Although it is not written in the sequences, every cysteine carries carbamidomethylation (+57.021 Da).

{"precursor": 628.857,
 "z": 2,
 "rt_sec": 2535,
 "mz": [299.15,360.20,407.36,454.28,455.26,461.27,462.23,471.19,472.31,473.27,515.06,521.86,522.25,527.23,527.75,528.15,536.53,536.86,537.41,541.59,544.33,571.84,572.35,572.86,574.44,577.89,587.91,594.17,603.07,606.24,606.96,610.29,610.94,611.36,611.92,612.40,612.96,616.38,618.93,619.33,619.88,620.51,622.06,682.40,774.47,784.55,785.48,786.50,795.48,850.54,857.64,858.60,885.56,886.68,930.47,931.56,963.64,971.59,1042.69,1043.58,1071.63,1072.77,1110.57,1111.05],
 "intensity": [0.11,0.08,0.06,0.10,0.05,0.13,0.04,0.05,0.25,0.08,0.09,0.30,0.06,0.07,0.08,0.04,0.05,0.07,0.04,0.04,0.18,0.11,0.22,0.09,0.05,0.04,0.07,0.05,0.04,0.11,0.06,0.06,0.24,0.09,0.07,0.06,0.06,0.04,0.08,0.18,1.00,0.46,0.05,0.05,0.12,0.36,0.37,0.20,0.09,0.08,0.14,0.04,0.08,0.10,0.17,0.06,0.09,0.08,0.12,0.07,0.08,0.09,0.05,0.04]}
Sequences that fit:
1. LTANAEIHLFK (99%)
PTMs: none; Intensity explained: 36%; Protein match: Eukaryotic translation initiation factor isoform 4E (EIF(ISO)4E, O04663); Location: 75-85; Neutral mass: 1255.699 Da; Stretches of unproven order: L1-T2, E6-I7
Explained peaks: 407.36 [y3]; 454.28 [b5-NH3]; 521.86 [y9²⁺]; 544.33 [y4]; 572.35 [y10²⁺ or a6]; 619.88 [parent-H2O²⁺]; 786.50 [y6]; 850.54 [b8]; 857.64 [y7]; 858.60 [y7+i]; 963.64 [b9]; 971.59 [y8]; 1042.69 [y9]; 1043.58 [y9+i]; 1110.57 [b10]

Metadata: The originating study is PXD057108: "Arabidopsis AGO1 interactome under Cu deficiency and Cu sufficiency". Taxonomy: Arabidopsis thaliana. Sample details: strain: Col-0; material: seedlings; time: 12 days growth; extract: Strep-Tactin affinity purification of TST-AGO1 complexes. Protein cleavage by trypsin. MS2 spectra: CID, acquired on Orbitrap Fusion. Fragments were measured at unit resolution, so match them within 0.5 m/z.